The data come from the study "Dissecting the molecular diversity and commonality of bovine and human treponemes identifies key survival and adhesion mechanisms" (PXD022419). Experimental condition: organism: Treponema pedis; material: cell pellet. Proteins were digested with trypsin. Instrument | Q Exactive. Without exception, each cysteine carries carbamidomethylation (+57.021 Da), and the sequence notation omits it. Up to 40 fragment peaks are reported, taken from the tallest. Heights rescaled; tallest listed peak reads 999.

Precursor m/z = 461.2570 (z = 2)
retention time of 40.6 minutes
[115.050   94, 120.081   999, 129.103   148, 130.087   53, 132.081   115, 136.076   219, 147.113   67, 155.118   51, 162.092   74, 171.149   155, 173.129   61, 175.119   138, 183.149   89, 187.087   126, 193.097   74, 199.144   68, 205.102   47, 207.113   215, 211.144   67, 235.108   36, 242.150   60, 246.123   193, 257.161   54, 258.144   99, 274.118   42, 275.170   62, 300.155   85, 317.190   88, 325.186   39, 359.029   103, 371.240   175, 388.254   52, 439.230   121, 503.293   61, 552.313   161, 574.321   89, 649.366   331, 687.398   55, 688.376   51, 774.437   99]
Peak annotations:
120.081	imm F
129.103	y1-H2O
130.087	y1-NH3
147.113	y1
207.113	a2
235.108	b2
257.161	y2-H2O
258.144	y2-NH3
275.170	y2
300.155	int(LGE)
388.254	y3
574.321	y5
687.398	y6
774.437	y7
Sequence: FSLGELQK
Confidence in the match: confident
Modifications: none
Molecular formula: C42H68N10O13
Intensity explained: 43%
Bond coverage: 6 of 7
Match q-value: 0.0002
Neutral mass: 920.499 Da
Stretches of unproven order: G4-E5